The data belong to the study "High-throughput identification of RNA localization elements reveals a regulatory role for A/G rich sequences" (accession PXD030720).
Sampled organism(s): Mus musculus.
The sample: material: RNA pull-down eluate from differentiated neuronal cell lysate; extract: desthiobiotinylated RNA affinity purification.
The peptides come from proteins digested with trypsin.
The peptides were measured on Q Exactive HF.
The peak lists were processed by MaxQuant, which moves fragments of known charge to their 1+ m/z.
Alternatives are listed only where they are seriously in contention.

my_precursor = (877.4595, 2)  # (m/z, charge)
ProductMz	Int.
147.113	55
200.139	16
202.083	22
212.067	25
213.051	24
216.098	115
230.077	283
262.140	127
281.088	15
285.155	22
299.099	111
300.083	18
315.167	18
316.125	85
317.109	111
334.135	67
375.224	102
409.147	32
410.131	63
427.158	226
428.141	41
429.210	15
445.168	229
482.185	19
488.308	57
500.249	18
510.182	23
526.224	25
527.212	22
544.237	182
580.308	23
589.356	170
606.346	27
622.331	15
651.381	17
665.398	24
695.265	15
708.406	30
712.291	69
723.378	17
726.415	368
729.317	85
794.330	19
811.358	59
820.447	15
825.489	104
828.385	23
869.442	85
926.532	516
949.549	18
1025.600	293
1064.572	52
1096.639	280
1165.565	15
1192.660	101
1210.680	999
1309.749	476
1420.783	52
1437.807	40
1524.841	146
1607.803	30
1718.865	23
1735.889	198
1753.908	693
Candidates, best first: {"DNSQVNAVTVHTLLDK": "99%"}
Formula: C74H124N22O27
Monoisotopic mass: 1752.9006 Da
Share of listed intensity explained: 88%
Bonds covered: 14 of 15
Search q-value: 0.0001
Organism: Mus musculus
Labelled peaks: 147.113 (y1), 202.083 (a2), 212.067 (b2-H2O), 213.051 (b2-NH3), 216.098 (internal-SQ), 230.077 (b2), 262.140 (y2), 285.155 (internal-VNA), 299.099 (b3-H2O), 300.083 (b3-NH3), 315.167 (internal-SQV), 317.109 (b3), 375.224 (y3), 427.158 (b4-H2O), 428.141 (b4-NH3), 429.210 (internal-NSQV), 445.168 (b4), 488.308 (y4), 526.224 (b5-H2O), 527.212 (b5-NH3), 544.237 (b5), 589.356 (y5), 708.406 (y6-H2O), 712.291 (b7-NH3), 726.415 (y6), 729.317 (b7), 811.358 (b8-NH3), 825.489 (y7), 828.385 (b8), 926.532 (y8), 1025.600 (y9), 1096.639 (y10), 1165.565 (b11), 1192.660 (y11-H2O), 1210.680 (y11), 1309.749 (y12), 1420.783 (y13-NH3), 1437.807 (y13), 1524.841 (y14), 1607.803 (b15), 1753.908 (p)